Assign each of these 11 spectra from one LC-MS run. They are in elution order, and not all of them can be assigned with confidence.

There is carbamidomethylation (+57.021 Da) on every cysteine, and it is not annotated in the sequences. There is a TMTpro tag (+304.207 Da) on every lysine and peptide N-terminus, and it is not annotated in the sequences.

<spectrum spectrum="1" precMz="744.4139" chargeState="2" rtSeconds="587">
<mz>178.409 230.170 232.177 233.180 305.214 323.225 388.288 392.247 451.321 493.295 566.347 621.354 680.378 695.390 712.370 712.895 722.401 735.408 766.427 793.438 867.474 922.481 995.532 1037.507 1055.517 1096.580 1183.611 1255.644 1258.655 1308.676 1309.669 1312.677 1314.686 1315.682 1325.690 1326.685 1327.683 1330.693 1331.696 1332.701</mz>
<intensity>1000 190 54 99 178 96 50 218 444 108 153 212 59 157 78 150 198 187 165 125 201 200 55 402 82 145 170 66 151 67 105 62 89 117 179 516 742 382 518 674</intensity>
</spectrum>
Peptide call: unassigned

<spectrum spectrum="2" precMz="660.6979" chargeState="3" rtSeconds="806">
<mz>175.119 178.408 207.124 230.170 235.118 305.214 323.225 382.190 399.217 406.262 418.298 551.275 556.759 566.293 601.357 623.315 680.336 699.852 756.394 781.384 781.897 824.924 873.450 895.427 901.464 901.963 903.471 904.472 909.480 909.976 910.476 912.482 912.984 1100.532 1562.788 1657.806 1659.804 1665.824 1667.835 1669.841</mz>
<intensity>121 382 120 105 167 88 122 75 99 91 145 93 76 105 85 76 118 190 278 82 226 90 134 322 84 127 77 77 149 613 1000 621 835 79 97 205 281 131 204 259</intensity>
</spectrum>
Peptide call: unidentified

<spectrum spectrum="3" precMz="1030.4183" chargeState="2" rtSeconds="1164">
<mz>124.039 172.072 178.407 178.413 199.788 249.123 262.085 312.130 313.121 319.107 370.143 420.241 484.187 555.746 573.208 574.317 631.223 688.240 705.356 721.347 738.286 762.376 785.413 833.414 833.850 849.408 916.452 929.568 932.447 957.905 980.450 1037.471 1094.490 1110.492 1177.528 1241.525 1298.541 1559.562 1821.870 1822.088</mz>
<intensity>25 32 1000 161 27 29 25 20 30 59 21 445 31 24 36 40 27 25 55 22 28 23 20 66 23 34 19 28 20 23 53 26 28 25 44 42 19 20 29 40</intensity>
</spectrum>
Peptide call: unassigned

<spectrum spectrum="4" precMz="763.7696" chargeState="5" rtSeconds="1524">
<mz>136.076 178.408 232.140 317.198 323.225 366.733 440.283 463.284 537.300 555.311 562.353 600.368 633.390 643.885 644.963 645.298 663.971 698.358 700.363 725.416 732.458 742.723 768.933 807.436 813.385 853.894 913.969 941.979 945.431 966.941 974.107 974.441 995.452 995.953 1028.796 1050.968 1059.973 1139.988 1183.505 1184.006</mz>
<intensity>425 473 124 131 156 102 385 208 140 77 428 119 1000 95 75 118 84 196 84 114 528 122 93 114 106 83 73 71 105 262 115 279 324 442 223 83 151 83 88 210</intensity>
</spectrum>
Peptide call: no confident match

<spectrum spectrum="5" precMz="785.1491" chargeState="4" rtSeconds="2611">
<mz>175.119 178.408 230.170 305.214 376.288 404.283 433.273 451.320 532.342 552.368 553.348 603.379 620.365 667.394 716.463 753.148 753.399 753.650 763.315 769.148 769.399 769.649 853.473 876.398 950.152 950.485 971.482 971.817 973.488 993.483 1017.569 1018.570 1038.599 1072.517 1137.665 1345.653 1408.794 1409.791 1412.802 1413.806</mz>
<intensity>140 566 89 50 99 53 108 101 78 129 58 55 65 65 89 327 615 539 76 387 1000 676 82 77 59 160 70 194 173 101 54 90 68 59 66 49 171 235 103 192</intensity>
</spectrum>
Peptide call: not identified
Part of the spectrum fits: QVALWDTK [z=2] - y1 = 451.320, b2 = 532.342, y2 = 552.368, b3 = 603.379, y3 = 667.394, b4 = 716.463, y4 = 853.473, b6 = 1017.569

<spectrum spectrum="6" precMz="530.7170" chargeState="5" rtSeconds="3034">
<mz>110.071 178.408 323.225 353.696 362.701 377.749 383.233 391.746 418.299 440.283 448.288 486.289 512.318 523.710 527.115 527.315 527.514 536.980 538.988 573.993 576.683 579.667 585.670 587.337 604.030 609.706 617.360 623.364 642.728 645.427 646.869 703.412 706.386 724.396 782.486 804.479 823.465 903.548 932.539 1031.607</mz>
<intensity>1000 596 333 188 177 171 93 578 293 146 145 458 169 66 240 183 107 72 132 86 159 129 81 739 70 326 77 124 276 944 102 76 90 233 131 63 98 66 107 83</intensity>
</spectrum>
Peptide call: no peptide assigned

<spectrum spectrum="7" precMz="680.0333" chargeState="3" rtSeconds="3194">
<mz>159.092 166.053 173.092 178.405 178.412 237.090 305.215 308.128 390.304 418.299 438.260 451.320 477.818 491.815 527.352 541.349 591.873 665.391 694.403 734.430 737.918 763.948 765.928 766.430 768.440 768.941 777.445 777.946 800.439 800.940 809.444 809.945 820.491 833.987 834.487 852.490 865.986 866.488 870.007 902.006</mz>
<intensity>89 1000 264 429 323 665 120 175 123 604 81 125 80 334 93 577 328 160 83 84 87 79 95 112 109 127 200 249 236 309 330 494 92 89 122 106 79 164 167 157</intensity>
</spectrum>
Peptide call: unidentified

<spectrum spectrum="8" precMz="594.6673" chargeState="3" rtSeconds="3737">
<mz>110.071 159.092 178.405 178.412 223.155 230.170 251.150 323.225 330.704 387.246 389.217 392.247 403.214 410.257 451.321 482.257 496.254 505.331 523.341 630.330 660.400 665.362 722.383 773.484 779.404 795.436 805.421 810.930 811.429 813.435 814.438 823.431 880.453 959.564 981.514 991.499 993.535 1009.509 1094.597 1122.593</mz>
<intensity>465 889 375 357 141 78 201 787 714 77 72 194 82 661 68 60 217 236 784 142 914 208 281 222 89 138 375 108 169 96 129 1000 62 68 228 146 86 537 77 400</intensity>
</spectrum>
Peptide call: not identified

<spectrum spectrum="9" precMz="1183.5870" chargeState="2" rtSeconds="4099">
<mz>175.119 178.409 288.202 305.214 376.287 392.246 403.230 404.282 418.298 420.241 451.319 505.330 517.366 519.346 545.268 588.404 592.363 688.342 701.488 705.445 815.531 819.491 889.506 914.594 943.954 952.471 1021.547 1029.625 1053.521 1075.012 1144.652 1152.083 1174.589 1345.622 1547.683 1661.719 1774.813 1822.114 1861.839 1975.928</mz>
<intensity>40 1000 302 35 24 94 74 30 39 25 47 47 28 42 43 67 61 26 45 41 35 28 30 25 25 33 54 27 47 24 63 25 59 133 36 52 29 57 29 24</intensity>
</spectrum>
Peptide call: unknown

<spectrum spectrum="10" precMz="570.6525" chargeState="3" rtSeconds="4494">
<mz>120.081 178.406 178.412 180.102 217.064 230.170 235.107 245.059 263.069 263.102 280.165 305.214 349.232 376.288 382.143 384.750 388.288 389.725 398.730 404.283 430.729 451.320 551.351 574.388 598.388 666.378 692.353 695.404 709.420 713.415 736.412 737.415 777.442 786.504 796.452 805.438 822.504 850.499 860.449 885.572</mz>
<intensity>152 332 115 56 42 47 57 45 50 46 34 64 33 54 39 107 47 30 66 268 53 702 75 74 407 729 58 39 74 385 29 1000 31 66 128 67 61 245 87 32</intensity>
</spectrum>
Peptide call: unassigned

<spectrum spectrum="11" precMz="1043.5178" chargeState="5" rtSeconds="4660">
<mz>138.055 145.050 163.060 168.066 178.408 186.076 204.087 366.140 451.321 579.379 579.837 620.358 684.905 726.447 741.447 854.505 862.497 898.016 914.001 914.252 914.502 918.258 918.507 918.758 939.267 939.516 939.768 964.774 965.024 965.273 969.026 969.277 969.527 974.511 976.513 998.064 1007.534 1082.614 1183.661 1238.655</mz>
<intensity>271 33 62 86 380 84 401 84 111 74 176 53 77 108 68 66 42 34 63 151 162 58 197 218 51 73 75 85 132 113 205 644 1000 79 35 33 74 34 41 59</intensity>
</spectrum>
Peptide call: unidentified

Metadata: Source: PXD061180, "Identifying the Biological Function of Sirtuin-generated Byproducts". Biological source: Homo sapiens. Experimental condition: strain: HCT116; material: cell lysate; extract: soluble fraction after 48-58 °C heat gradient; multiplexed treatments: water control, O-acetyl-ADP-ribose, ADP-ribose, nicotinamide, NAD, AMP (1 mM each). The enzyme used for digestion was trypsin. Tandem mass spectra were obtained on Orbitrap Fusion Lumos by means of HCD fragmentation.